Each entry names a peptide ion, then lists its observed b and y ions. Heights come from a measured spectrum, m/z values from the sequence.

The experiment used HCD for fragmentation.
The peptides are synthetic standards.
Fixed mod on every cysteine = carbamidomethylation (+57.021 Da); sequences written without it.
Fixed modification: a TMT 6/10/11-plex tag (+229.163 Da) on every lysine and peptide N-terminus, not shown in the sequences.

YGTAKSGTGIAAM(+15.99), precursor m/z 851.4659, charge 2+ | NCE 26
166.053 7% = y1
237.090 5% = y2
308.127 7% = y3
393.234 7% = b1
450.255 2% = b2
533.818 4% = b6^2
551.303 2% = b3
612.853 8% = b8^2
622.340 2% = b4
641.364 8% = b9^2
697.906 51% = b10^2
723.334 2% = y8
733.424 68% = b11^2
768.943 100% = b12^2
979.598 4% = b5
1066.630 3% = b6

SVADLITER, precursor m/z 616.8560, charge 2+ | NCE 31
175.119 51% = y1
304.162 3% = y2
317.202 15% = b1
405.209 4% = y3
416.271 11% = b2
487.308 8% = b3
518.293 3% = y4
602.335 100% = b4
631.377 78% = y5
715.419 44% = b5
746.404 5% = y6
817.441 11% = y7
828.503 29% = b6
916.510 11% = y8
929.551 9% = b7
1058.593 14% = b8

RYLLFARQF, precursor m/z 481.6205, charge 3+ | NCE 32
166.086 18% = y1
193.639 13% = b1^2
275.171 9% = b2^2
331.713 9% = b3^2
388.255 11% = b4^2
450.246 5% = y3
461.789 28% = b5^2
497.308 44% = b6^2
521.283 57% = y4
575.358 27% = b7^2
668.352 100% = y5
775.503 7% = b4
781.436 35% = y6
894.520 9% = y7
922.571 4% = b5
1057.583 7% = y8

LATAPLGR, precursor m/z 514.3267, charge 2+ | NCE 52
175.119 100% = y1
232.140 14% = y2
343.254 52% = b1
414.291 71% = b2
442.277 26% = y4
513.314 12% = y5
515.339 92% = b3
586.376 64% = b4
614.362 8% = y6
685.399 12% = y7

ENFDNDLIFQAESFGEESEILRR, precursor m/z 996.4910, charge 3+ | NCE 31
175.119 67% = y1
387.235 67% = y6^2
451.756 33% = y7^2
661.839 67% = y11^2
735.351 67% = b4
964.421 67% = b6
1012.526 100% = y17^2
1077.505 67% = b7
1127.061 67% = y19^2
1190.589 67% = b8